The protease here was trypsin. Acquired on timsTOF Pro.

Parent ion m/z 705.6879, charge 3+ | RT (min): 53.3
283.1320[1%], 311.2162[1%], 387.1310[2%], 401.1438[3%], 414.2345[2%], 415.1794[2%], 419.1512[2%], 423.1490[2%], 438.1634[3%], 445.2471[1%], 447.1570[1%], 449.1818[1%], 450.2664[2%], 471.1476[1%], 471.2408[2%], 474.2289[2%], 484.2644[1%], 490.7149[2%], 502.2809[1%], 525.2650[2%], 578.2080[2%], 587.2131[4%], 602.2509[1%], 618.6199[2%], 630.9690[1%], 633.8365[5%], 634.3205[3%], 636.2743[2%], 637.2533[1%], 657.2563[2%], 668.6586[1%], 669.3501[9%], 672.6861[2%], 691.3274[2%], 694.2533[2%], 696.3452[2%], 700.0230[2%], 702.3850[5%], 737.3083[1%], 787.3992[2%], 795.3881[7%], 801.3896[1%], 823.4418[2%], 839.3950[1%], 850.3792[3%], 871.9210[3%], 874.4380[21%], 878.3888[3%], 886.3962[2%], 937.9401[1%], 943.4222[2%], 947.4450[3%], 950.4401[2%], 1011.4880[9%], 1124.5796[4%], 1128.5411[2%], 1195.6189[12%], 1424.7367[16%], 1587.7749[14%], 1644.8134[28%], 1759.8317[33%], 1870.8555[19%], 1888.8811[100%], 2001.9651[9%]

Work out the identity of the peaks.
y18: 1888.8811
y17: 1759.8317
y16: 1644.8134
y8: 874.4380
y18-H2O: 1870.8555
y14: 1424.7367
y15: 1587.7749
y11: 1195.6189
y19: 2001.9651
y13^2: 669.3501
y9: 1011.4880
y12^2: 633.8365
y6: 702.3850
y10: 1124.5796
y17-NH3^2: 871.9210
internal-IEDG: 415.1794
b4: 471.2408
internal-DGYS: 423.1490
prec-NH3^3: 700.0230
b6: 691.3274
y4-H2O: 484.2644
y4: 502.2809

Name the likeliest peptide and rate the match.
LIEDGYSAAALHGDLSQAQR
Reliability: 99%

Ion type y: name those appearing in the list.
y4, y6, y8, y9, y10, y11, y12, y13, y14, y15, y16, y17, y18 and y19.

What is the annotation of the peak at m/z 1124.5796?
mz=1124.5796; ion=y10; description=the last 10 residues (LHGDLSQAQR), charge 1+